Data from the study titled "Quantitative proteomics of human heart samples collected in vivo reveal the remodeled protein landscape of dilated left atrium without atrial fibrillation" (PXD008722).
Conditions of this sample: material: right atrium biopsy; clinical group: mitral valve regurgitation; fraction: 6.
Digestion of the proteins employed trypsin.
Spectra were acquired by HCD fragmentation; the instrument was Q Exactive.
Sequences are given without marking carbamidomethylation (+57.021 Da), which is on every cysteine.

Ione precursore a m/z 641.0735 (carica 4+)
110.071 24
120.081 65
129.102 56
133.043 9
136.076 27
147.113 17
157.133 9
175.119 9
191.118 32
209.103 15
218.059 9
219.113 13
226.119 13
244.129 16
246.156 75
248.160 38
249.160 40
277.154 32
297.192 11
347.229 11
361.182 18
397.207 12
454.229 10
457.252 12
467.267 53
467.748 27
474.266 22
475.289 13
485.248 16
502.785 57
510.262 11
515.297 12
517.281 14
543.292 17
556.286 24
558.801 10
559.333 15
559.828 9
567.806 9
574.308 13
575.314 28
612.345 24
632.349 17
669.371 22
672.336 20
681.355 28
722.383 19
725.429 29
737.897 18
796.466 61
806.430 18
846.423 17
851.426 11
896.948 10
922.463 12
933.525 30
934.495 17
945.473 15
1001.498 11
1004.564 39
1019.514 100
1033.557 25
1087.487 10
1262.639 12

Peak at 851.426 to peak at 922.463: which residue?
The separation is 71.037, consistent with alanine (A) at residue mass 71.037.

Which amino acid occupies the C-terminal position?
Arginine, R.

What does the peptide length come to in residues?
24 residues long.

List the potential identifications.
AFGPGLEPTGCIVDKPAEFTIDAR (0.99)

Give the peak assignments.
175.119: y1
246.156: y2
361.182: y3
474.266: y4
575.314: y5
722.383: y6
851.426: y7
922.463: y8
1019.514: y9
510.262: y9²⁺
574.308: y10²⁺
1262.639: y11
681.355: y12²⁺
737.897: y13²⁺
846.423: y15²⁺
896.948: y16²⁺
945.473: y17²⁺
219.113: b2
543.292: b6
672.336: b7
1087.487: b11
1001.498: y9-H2O
191.118: a2
515.297: a6
297.192: internal KPA
397.207: internal PGLE
120.081: F immonium
133.043: C(cam) immonium

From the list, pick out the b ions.
b2, b6, b7 and b11.